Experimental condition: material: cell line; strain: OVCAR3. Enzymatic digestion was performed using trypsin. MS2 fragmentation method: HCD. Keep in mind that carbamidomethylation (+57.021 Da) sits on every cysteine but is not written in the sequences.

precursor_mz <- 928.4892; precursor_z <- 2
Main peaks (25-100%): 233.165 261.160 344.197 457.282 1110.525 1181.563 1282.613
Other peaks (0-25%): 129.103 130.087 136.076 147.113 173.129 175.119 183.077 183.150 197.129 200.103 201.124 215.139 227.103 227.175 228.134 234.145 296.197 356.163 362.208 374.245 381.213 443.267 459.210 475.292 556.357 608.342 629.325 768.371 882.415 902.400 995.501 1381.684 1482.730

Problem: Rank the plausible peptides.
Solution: IFLTVTADLNCNLFSK [0.99]

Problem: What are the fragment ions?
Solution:
| m/z | ion |
|---|---|
| 129.103 | y1-H2O |
| 130.087 | y1-NH3 |
| 147.113 | y1 |
| 173.129 | int. TV-CO |
| 197.129 | int. LT-H2O |
| 201.124 | int. TV |
| 215.139 | int. LT |
| 228.134 | int. LN |
| 233.165 | a2 |
| 234.145 | y2 |
| 261.160 | b2 |
| 344.197 | int. FLT-H2O |
| 362.208 | int. FLT |
| 374.245 | b3 |
| 381.213 | y3 |
| 457.282 | b4-H2O |
| 475.292 | b4 |
| 608.342 | y5 |
| 768.371 | y6 |
| 882.415 | y7 |
| 995.501 | y8 |
| 1110.525 | y9 |
| 1181.563 | y10 |
| 1282.613 | y11 |
| 1381.684 | y12 |
| 1482.730 | y13 |